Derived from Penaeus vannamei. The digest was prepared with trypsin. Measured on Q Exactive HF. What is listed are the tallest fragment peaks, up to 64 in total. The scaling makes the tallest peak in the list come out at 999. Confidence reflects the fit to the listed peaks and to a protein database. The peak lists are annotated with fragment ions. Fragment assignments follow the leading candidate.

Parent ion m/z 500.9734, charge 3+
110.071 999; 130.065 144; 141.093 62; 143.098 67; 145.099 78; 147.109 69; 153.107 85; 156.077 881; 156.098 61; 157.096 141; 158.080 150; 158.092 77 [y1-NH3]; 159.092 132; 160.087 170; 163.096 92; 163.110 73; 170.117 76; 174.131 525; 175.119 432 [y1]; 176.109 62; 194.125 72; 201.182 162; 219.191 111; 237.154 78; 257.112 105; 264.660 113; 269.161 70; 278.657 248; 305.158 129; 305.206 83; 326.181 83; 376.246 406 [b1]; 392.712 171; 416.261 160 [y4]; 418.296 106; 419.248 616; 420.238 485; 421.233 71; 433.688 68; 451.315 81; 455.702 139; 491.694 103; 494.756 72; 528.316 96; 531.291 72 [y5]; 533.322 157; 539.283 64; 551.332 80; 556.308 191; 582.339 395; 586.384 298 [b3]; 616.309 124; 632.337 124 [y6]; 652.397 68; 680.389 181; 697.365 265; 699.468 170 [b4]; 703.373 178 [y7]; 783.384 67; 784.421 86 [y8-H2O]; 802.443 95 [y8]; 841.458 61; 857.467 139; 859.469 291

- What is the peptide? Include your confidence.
  - (+304.21)-APILVATDVAAR | 99%

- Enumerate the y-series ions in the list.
  y1, y4, y5, y6, y7 and y8.